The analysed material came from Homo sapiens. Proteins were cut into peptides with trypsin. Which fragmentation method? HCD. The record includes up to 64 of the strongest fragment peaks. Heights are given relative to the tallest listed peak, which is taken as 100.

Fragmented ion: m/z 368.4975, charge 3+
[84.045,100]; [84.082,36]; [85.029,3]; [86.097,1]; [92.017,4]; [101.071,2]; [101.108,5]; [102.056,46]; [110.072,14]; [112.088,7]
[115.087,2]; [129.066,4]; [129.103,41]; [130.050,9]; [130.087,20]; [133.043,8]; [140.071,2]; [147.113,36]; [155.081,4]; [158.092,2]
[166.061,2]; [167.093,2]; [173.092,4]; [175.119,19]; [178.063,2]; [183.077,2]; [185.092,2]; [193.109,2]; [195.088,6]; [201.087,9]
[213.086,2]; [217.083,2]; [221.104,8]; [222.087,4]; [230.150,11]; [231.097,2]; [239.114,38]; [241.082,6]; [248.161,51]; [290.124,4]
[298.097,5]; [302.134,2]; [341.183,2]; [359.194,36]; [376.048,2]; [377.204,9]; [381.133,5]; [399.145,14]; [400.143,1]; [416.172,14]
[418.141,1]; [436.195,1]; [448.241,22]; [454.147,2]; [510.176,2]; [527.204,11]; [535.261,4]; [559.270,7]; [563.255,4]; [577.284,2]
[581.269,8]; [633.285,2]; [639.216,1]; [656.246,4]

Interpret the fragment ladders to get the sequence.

Precursor m/z = 368.4975, charge = 3+, neutral mass = 1102.471 Da.

Series: y; read from: C-terminus; start: water plus a proton (19.018):
y1 147.113: +128.095 = K
y2 248.161: +101.048 = T
y3 377.204: +129.043 = E
y4 448.241: +71.037 = A
y5 577.284: +129.043 = E
Last y -> MH+ (whole peptide): 526.19 = a stretch of undetermined residues

b ions in order from the N-terminus, measured from a proton (1.007):
b2 239.114: +238.107 = a gap that fits H + T (order open)
b3 399.145: +160.031 = C(+57.02)
b4 527.204: +128.059 = Q
b5 656.246: +129.042 = E

Result: [gap 238.107]C(cam)QEAETK, incomplete where a mass is shown.

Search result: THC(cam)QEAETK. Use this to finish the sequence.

TH weighs 238.107, for the gap of 238.107.
Peptide mass: 1102.471 Da (calculated).

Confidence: 0.99
Ions assigned:
m/z 84.045: E-H2O immonium
m/z 84.082: K-NH3 immonium
m/z 101.071: Q immonium
m/z 101.108: K immonium
m/z 102.056: E immonium
m/z 110.072: H immonium
m/z 129.103: y1-H2O
m/z 130.087: y1-NH3
m/z 133.043: C(cam) immonium
m/z 147.113: y1
m/z 173.092: internal-EA-CO
m/z 183.077: internal-EA-H2O
m/z 201.087: internal-EA
m/z 213.086: internal-ET-H2O
m/z 221.104: b2-H2O
m/z 230.150: y2-H2O
m/z 231.097: internal-ET
m/z 239.114: b2
m/z 248.161: y2
m/z 298.097: internal-HC(cam)
m/z 302.134: internal-AET
m/z 359.194: y3-H2O
m/z 377.204: y3
m/z 381.133: b3-H2O
m/z 399.145: b3
m/z 418.141: internal-C(cam)QE
m/z 448.241: y4
m/z 510.176: b4-NH3
m/z 527.204: b4
m/z 559.270: y5-H2O
m/z 577.284: y5
m/z 639.216: b5-NH3
m/z 656.246: b5